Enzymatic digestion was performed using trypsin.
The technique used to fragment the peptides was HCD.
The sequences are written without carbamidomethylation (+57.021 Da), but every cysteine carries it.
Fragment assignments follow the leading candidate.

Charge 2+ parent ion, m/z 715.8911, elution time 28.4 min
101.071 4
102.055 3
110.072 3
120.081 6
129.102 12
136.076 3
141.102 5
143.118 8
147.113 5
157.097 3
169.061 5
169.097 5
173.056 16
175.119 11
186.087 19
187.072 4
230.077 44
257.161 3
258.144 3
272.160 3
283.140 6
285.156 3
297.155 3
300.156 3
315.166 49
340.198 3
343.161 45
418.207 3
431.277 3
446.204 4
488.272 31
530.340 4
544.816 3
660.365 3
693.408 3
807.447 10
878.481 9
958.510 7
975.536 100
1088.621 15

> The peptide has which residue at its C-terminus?
Arginine (R)

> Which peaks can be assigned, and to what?
175.119: y1
431.277: y3
530.340: y4
693.408: y5
807.447: y6
878.481: y7
975.536: y8
488.272: y8^2
1088.621: y9
544.816: y9^2
173.056: b1
230.077: b2
343.161: b3
958.510: y8-17
315.166: a3
141.102: internal-PA-28
169.097: internal-PA
186.087: internal-AN
257.161: internal-QK
283.140: internal-PAN
446.204: internal-PANY
101.071: immonium Q
102.055: immonium E
136.076: immonium Y

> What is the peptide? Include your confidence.
(carb)-EGIIPANYVQKR - 99%

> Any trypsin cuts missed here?
1 in total, after K11.

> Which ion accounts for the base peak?
The peak at m/z 975.536 is the ion y8, which here means the last 8 residues (PANYVQKR), charge 1+.

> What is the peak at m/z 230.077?
m/z 230.077 is identified as b2, representing the first 2 residues (EG), charge 1+.